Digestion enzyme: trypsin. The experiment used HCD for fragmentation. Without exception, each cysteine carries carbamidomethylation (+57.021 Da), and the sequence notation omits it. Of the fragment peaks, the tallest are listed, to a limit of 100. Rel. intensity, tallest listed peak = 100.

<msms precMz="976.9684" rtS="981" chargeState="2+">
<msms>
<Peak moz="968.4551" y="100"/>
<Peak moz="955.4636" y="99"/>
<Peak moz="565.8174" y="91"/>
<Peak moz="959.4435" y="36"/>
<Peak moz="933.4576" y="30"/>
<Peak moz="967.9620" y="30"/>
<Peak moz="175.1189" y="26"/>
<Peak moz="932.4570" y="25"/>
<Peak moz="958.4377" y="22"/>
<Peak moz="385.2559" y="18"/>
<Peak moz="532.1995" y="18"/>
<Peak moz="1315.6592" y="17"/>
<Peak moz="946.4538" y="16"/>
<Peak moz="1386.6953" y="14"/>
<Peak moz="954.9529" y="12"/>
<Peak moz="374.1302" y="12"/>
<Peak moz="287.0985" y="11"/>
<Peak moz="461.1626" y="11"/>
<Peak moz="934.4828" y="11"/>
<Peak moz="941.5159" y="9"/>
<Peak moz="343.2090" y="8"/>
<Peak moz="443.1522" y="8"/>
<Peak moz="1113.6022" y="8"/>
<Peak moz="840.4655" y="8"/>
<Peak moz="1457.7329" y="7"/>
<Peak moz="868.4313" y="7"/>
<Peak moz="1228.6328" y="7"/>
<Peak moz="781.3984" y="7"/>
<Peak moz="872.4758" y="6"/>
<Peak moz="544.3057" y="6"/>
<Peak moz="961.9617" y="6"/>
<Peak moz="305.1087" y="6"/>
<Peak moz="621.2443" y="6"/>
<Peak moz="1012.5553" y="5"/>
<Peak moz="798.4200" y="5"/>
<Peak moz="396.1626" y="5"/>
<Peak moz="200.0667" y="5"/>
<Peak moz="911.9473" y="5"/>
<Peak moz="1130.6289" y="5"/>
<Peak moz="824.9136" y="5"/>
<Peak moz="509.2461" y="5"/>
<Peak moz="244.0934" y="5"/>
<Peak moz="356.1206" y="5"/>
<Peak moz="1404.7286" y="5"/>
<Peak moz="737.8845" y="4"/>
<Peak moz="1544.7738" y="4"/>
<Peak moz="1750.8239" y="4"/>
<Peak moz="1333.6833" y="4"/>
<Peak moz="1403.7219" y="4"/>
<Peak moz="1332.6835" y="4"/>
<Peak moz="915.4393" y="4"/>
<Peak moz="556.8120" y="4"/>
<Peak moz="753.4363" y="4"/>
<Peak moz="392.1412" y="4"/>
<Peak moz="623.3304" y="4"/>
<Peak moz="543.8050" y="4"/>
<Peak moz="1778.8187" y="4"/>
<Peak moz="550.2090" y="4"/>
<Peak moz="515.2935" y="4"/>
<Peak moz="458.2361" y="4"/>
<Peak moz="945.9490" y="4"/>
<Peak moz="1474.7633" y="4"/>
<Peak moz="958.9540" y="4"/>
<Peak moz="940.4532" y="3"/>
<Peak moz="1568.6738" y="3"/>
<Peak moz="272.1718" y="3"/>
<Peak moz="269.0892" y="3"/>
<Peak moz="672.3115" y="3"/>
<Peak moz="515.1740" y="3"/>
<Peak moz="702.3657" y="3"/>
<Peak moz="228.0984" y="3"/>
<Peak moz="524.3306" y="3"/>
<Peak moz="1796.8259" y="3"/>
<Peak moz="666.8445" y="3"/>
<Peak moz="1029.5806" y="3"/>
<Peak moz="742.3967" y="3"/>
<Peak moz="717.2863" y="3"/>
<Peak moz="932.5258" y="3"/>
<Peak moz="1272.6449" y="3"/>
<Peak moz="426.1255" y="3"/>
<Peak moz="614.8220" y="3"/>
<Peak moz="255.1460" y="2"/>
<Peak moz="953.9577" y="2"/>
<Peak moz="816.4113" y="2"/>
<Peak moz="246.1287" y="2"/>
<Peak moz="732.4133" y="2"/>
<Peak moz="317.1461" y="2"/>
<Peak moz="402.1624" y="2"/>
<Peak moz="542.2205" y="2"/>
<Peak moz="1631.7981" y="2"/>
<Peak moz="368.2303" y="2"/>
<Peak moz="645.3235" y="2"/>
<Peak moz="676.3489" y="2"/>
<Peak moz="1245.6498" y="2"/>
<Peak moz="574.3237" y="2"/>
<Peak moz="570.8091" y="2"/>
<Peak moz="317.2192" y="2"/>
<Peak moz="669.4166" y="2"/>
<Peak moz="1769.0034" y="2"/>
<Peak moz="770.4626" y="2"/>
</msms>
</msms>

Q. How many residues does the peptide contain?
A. It has 19 residues.

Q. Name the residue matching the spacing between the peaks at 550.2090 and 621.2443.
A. The gap amounts to 71.0353; the matching residue is alanine (A) at residue mass 71.0371.

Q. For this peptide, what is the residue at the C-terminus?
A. Arginine [R].

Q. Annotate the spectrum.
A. 175.1189 y1; 200.0667 b2-H2O; 287.0985 b3-H2O; 305.1087 b3; 317.1461 internal STQ; 368.2303 y3-NH3; 374.1302 b4-H2O; 385.2559 y3; 392.1412 b4; 461.1626 b5-H2O; 515.2935 y9^2; 524.3306 y4-NH3; 532.1995 b6-H2O; 550.2090 b6; 556.8120 y10-H2O^2; 565.8174 y10^2; 614.8220 y11-NH3^2; 621.2443 b7; 623.3304 y11^2; 666.8445 y12^2; 669.4166 y5; 702.3657 y13^2; 737.8845 y14^2; 753.4363 y6-NH3; 770.4626 y6; 781.3984 y15^2; 824.9136 y16^2; 840.4655 y7-NH3; 868.4313 y17^2; 911.9473 y18^2; 941.5159 y8-NH3; 967.9620 precursor-H2O^2; 968.4551 precursor-NH3^2; 1012.5553 y9-NH3; 1029.5806 y9; 1113.6022 y10-NH3; 1130.6289 y10; 1228.6328 y11-NH3; 1245.6498 y11; 1315.6592 y12-NH3; 1332.6835 y12; 1333.6833 y12 isotope; 1386.6953 y13-NH3; 1403.7219 y13; 1404.7286 y13 isotope; 1457.7329 y14-NH3; 1474.7633 y14; 1544.7738 y15-NH3; 1568.6738 b16; 1631.7981 y16-NH3; 1750.8239 a18; 1778.8187 b18

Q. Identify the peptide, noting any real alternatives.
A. (carb)-SSSSSAASDTATSTQRPLR
Match probability: 99%
Not ruled out: nothing close

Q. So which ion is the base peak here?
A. m/z 968.4551 is identified as precursor-NH3^2, representing the whole peptide after loss of ammonia.

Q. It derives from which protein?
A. RNA-binding protein 15 (RBM15, Q96T37), residues 871 to 889.